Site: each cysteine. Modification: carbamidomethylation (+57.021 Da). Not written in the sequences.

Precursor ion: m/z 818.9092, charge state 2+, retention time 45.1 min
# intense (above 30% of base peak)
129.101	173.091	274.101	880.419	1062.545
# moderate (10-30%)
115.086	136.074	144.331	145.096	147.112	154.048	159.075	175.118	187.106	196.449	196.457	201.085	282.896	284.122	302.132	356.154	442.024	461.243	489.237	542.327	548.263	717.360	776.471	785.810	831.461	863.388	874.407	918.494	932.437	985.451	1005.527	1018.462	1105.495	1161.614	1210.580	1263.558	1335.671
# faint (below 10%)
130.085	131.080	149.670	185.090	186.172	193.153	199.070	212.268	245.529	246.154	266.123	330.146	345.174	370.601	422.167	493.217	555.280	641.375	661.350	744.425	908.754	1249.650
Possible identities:
#1 TAESSVGSSSAVLNTAR | 0.99
Modified residues: none
Calculated mass: 1635.8064 Da
Precursor mass error: -1.6 ppm
Share of listed intensity explained: 34%
Species: Sparus aurata
Measured neutral mass: 1635.804 Da
Residues whose order the peaks leave open: T1-A2, A11-L13, N14-T15
Peak labels: {"175.118": "y1", "246.154": "y2", "461.243": "y4", "744.425": "y7", "831.461": "y8", "918.494": "y9", "1005.527": "y10", "1062.545": "y11", "1161.614": "y12", "1335.671": "y14", "173.091": "b2", "302.132": "b3", "284.122": "b3-H2O", "145.096": "a2", "345.174": "SSAV internal"}
Probably mixed in: SADVSASSGAWQAGEGR [z=2] - b2 159.075, b3 274.101, y5 489.237, y8 874.407, y10 1018.462, y11 1105.495, y13 1263.558

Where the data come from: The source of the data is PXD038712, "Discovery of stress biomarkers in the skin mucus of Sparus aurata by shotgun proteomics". Organism: Sparus aurata. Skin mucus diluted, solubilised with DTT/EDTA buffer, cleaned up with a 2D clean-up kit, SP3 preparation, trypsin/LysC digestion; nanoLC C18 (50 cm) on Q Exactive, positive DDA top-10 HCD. Sample conditions: material: skin mucus; treatment: repeated net-handling. Cleaved with trypsin. MS/MS acquired on Q Exactive.